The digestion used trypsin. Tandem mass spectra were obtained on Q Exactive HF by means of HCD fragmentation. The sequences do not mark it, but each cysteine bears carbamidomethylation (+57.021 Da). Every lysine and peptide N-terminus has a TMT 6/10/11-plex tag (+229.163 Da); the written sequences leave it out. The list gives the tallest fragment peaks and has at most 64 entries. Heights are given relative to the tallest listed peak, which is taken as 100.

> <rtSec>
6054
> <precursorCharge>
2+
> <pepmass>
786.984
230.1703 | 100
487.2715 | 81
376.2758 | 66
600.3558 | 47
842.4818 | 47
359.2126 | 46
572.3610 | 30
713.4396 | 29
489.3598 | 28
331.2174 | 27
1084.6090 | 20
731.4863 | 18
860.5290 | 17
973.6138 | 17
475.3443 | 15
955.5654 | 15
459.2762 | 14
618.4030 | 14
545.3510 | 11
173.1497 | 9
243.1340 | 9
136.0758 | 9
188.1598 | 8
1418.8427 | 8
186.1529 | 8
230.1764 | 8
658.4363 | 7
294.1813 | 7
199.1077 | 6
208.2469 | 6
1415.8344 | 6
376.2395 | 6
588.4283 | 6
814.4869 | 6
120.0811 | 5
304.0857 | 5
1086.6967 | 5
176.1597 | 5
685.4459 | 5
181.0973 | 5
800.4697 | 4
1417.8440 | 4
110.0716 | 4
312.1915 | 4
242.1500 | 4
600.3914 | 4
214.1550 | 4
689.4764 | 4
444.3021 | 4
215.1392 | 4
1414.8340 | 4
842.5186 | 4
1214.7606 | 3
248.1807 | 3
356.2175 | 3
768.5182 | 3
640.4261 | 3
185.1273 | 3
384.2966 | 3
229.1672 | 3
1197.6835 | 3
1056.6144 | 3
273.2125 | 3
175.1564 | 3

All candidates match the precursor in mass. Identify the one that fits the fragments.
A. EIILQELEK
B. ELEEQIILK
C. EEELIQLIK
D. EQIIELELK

The answer is D, EQIIELELK. The counts of b and y ions that match are 6 for A, 6 for B, 6 for C and 16 for D.

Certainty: high
Annotated peaks:
ion	m/z
internal QI-CO	214.1550
internal IE-CO	215.1392
tag ion	230.1703
internal QI	242.1500
internal IE	243.1340
a_1	331.2174
internal IIE	356.2175
b_1	359.2126
y_1	376.2758
a_2	459.2762
b_2	487.2715
y_2	489.3598
a_3	572.3610
b_3	600.3558
y_3-H2O	600.3914
y_3	618.4030
a_4	685.4459
b_4	713.4396
y_4	731.4863
a_5	814.4869
b_5	842.4818
y_5-H2O	842.5186
y_5	860.5290
b_6	955.5654
y_6	973.6138
a_7	1056.6144
b_7	1084.6090
y_7	1086.6967
b_8	1197.6835
y_8	1214.7606